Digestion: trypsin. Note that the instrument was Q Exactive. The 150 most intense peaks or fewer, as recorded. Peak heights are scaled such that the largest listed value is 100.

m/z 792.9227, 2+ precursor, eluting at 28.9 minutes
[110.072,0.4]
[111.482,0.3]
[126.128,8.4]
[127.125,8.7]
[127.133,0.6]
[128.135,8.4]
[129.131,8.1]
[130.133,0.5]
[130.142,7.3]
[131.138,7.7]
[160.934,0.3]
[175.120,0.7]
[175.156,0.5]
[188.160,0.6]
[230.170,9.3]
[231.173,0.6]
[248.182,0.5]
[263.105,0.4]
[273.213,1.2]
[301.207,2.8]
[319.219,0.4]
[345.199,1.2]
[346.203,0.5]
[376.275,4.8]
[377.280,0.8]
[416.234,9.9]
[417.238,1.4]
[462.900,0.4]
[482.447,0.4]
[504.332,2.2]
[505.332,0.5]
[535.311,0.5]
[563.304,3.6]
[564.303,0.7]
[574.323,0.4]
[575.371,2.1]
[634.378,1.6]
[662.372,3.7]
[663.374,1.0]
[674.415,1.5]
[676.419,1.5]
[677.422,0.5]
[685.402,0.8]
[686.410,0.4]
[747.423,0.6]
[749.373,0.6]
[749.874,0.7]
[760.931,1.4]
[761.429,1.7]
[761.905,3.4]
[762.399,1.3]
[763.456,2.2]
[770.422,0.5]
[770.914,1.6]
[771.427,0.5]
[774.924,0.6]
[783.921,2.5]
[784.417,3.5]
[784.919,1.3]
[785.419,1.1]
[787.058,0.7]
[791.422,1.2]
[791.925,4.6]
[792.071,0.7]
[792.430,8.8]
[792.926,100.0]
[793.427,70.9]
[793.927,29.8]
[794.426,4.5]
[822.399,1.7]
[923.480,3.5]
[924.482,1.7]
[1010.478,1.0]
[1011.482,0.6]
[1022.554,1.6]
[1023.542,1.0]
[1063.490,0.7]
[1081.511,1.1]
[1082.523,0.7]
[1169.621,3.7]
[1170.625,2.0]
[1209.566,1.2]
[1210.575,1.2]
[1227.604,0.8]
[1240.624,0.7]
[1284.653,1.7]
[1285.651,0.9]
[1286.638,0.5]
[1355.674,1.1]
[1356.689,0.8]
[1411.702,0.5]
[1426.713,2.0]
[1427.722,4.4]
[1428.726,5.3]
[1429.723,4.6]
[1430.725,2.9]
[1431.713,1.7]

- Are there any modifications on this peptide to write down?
  Yes, a TMT 6/10/11-plex tag on the N-terminus, carbamidomethylation on C5 and a TMT 6/10/11-plex tag on K10.

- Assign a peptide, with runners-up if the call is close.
  [TMT6plex]-ADFVC[Carbamidomethyl]STAQK[TMT6plex]
P(correct): 0.99
Competing matches: none

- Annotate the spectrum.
  126.13 [tag reporter]; 127.13 [tag reporter]; 127.13 [tag reporter]; 128.14 [tag reporter]; 129.13 [tag reporter]; 130.13 [tag reporter]; 130.14 [tag reporter]; 131.14 [tag reporter]; 230.17 [cleaved tag]; 231.17 [cleaved tag+i]; 263.11 [int. DF]; 273.21 [a1]; 301.21 [b1]; 376.28 [y1]; 377.28 [y1+i]; 416.23 [b2]; 417.24 [b2+i]; 504.33 [y2]; 505.33 [y2+i]; 535.31 [a3]; 563.30 [b3]; 564.30 [b3+i]; 575.37 [y3]; 634.38 [a4]; 662.37 [b4]; 663.37 [b4+i]; 676.42 [y4]; 677.42 [y4+i]; 763.46 [y5]; 783.92 [p-H2O^2]; 784.42 [p-NH3^2]; 784.92 [p-NH3^2+i]; 785.42 [p-NH3^2+2i]; 792.93 [p^2]; 793.43 [p^2+i]; 793.93 [p^2+2i]; 794.43 [p^2+3i]; 822.40 [b5]; 923.48 [y6]; 924.48 [y6+i]; 1010.48 [b7]; 1011.48 [b7+i]; 1022.55 [y7]; 1063.49 [b8-H2O]; 1081.51 [b8]; 1082.52 [b8+i]; 1169.62 [y8]; 1170.63 [y8+i]; 1209.57 [b9]; 1210.58 [b9+i]; 1284.65 [y9]; 1285.65 [y9+i]

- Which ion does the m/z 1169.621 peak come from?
  m/z 1169.621, ion y8, the last 8 residues (FVCSTAQK), charge 1+.